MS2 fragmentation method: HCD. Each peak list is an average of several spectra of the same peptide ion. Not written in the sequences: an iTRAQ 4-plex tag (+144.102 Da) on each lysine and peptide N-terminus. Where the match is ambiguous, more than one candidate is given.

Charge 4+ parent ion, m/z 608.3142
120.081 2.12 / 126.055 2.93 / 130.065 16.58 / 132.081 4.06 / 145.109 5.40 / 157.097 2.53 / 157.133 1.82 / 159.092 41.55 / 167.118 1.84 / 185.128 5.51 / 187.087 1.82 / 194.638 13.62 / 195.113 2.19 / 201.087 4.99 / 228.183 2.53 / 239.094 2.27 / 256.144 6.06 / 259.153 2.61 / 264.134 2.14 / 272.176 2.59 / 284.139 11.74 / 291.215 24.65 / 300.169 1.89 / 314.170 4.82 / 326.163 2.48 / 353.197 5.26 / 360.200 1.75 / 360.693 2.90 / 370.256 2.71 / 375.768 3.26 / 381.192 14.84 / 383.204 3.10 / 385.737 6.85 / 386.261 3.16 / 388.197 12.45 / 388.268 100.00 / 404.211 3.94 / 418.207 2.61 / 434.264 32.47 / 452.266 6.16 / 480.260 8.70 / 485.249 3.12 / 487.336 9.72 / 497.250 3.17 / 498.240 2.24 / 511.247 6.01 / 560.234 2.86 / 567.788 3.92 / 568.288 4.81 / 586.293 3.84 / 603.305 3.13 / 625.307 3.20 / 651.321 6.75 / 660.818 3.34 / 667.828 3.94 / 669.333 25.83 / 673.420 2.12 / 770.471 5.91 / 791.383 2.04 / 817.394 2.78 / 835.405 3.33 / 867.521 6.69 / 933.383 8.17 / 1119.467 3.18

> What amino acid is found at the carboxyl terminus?
Lysine (K)

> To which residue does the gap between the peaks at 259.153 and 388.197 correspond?
A difference of 129.044 is observed; it matches glutamate (E), residue mass 129.043.

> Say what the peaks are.
291.215: y1 +K, 388.268: y2 +P, 194.638: y2++, 487.336: y3 +V, 673.420: y4 +W, 770.471: y5 +P, 385.737: y5++, 867.521: y6 +P, 434.264: y6++, 259.153: b1 +N, 388.197: b2 +E, 485.249: b3 +P, 586.293: b4 +T, 370.256: y2-H2O, 568.288: b4-H2O, 669.333: b5-H3PO4, 933.383: b7-H2O, 1119.467: b8-H2O, 360.200: a2, 157.133: int LA-CO, 167.118: int PP-CO, 185.128: int LA, 195.113: int PP, 201.087: int AE, 256.144: int PW-CO, 272.176: int WL-CO, 284.139: int PW, 300.169: int WL, 314.170: int LAE, 381.192: int PPW, 383.204: int PWV, 480.260: int PPWV, 159.092: W immonium, 145.109: tag ion

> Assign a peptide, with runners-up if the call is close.
NEPTT[Phospho]PSWLAEIPPWVPK, 90%